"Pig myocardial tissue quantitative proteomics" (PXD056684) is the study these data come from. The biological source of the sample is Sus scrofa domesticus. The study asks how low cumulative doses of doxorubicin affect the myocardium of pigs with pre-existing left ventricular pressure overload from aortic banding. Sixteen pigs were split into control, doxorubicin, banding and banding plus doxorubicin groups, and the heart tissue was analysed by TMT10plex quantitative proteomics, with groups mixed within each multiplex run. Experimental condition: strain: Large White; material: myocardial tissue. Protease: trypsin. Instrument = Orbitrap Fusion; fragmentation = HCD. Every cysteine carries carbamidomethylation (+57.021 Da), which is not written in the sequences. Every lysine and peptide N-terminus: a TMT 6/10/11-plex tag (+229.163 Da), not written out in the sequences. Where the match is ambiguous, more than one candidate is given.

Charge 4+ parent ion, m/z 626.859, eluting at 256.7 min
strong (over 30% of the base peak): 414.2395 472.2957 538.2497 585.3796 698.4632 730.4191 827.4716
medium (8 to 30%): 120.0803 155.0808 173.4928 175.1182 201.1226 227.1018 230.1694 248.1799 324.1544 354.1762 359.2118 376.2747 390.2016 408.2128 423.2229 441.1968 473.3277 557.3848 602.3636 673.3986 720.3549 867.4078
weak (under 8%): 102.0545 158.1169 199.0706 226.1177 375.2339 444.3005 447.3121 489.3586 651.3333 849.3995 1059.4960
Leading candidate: ELIIPPEVDLSEIPGAQVTVR, probability 99%
PTMs: only the fixed ones
Elemental formula: C110[13C]4H191N26[15N]O35
Monoisotopic mass: 2503.4100 Da
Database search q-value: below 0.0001
Residues the ladder does not order: P5-I13, Q17-V18, T19-V20
Annotation: imm. E (102.05), PG internal (155.08), y(1) (175.12), LS internal (201.12), PGA internal (226.12), PE internal (227.10), intact tag (230.17), PPE internal (324.15), PGAQ internal (354.18), b(1) (359.21), y(3) (375.23), y(8)++ (414.24), PPEV internal (423.22), PEVD internal (441.20), a(2) (444.30), b(2) (472.30), PPEVD internal (538.25), a(3) (557.38), b(3) (585.38), y(5) (602.36), PPEVDL internal (651.33), y(6) (673.40), b(4) (698.46), y(7) (730.42), y(8) (827.47)